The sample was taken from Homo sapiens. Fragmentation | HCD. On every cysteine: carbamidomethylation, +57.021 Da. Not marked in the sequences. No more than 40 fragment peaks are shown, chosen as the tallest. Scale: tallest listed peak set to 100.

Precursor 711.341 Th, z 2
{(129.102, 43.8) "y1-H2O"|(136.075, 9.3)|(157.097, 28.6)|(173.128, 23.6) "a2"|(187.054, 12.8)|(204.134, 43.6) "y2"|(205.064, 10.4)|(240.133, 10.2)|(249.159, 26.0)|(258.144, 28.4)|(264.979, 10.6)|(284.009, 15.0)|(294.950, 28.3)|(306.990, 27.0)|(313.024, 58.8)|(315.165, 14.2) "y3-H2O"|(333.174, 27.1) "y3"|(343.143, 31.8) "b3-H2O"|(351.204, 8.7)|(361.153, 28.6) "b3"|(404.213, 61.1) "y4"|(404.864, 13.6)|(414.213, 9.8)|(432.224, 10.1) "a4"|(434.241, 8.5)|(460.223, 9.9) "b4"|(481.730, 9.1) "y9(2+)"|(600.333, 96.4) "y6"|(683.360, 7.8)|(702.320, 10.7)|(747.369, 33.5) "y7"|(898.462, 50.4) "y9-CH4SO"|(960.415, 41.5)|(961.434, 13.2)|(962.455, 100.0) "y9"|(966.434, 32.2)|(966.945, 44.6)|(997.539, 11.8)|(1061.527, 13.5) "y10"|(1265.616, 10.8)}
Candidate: VTCVSQM[Oxidation]PVAEGK 0.99
Modifications: oxidation on M7 | Backbone bonds with an ion: 7 of 12 | Organism: Homo sapiens